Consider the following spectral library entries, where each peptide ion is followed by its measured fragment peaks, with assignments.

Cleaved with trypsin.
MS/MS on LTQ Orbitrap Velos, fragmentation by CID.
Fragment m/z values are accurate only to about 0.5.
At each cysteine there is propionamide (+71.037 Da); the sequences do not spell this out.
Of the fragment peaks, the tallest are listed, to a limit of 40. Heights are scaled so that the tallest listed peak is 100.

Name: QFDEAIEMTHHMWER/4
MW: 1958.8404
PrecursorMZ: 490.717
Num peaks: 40
231.09 6
259.08 3 b2-NH3
376.66 4
413.76 17
419.62 14 y9+++
448.20 4
457.44 25 y10+++
473.36 4
477.69 4
481.27 24 y11+++
482.09 27
498.89 6 y7++
502.20 5 b4-H2O
518.18 8
524.15 8 y12+++ or b9-H2O++
529.64 4
530.40 4
550.37 5
556.48 11
562.51 49 y13+++
564.43 32 y8++
565.31 6
573.20 34 b5-H2O
574.24 11
587.09 3
590.35 6
591.26 7 b5
596.31 15 b14+++
611.30 4
619.92 22 y9-H2O++
620.72 3
628.95 87 y9++
629.83 17
648.55 100
649.39 3
661.58 4
685.54 14 y10++
686.33 11
687.34 4
721.05 3 y11++
ID confidence: very high

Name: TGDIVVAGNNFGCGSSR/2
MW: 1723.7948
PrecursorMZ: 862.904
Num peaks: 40
359.18 5 a4
406.24 10 y4
458.18 7 a5
468.26 10 b5-H2O
486.19 17 b5
557.32 9 a6
567.22 10 b6-H2O
580.21 13 y5
585.31 22 b6
628.48 6 a7
637.26 34 y6
638.31 27
656.24 24 b7
669.75 5 y13++
695.43 6 b8-H2O
784.37 22 y7
796.82 10
844.69 13
845.55 28
898.39 19 y8
899.47 5 y8 M+1
924.49 7 b10-NH3
941.46 8 b10
1012.45 20 y9
1013.45 6 y9 M+1
1052.38 5 y10-NH3
1069.47 100 y10
1070.48 40 y10 M+1
1071.58 12
1088.63 12 b11
1123.46 7 y11-NH3
1140.51 98 y11
1141.46 35 y11 M+1
1222.72 6
1239.60 64 y12
1240.59 24 y12 M+1
1255.72 7
1319.70 8 b13
1338.69 13 y13
1339.70 9 y13 M+1
ID confidence: very high

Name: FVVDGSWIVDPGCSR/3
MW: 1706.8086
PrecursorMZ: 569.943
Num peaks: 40
215.13 7
247.13 6
295.70 55 y5++
346.24 6 b3
353.16 28 y6++
402.67 17 y7++
438.87 13
452.85 32 b8++
459.37 8 y8++
462.38 10
493.28 16 y4
502.38 83 b9++
505.89 7
511.37 7
514.33 16
548.94 11
551.20 11
552.20 13 y9++
553.11 12
557.72 7
559.65 8 b10++
560.68 8
590.33 100 y5
591.34 17 y5 M+1
605.38 19 b6
688.33 15 y6-NH3
705.38 81 y6
706.39 13 y6 M+1
724.24 8 b13++
731.62 32 y13++
752.71 7
769.45 11
773.44 13 b7-H2O
791.43 21 b7
804.46 27 y7
904.48 62 b8
905.47 15 b8 M+1
1003.65 11 b9
1118.64 15 b10
1119.64 7 b10 M+1
ID confidence: very high

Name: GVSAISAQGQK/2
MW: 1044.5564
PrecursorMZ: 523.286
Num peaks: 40
297.10 13
315.18 10 b4
332.26 20 y3
400.29 11 a5
410.22 7 b5-H2O
417.27 5
428.25 47 b5
430.94 10
436.55 14
445.35 43 y9++
454.52 12
460.32 10 y4
490.76 5
495.38 5
496.50 4
497.40 10 b6-H2O
500.63 5
505.15 16
506.03 20
507.03 8
511.29 9
514.20 100 prec-H2O++
514.95 53
531.36 20 y5
568.38 5 b7-H2O
586.47 11 b7
601.41 14 y6-NH3
618.38 100 y6
619.42 8 y6 M+1
696.50 5 b8-H2O
714.41 23 b8
715.28 4 b8 M+1
731.50 37 y7
732.47 8 y7 M+1
748.35 5
802.54 11 y8
819.55 5
833.51 12
889.60 24 y9
899.57 15 b10
ID confidence: very high

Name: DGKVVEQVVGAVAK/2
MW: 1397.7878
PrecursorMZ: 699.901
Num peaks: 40
283.05 11 b3-H2O
371.85 17
382.17 12 b4-H2O
400.16 32 b4
445.34 24 y5
499.29 20 b5
544.26 15 y6
605.30 10
613.03 65
614.02 24
628.36 13 b6
642.55 61 y13++
643.42 13 y7
681.48 15
682.40 13
687.88 30
690.23 15
691.08 20 prec-H2O++
751.48 19
752.27 12
760.68 12
771.42 26 y8
874.14 16
882.66 11
900.55 54 y9
901.51 19 y9 M+1
921.61 21
922.49 10
930.68 100
931.54 35
942.08 12
954.53 14 b9
980.29 17
999.60 87 y10
1000.55 36 y10 M+1
1005.44 12
1098.65 41 y11
1099.68 18 y11 M+1
1181.61 10 b12
1207.48 12
ID confidence: very high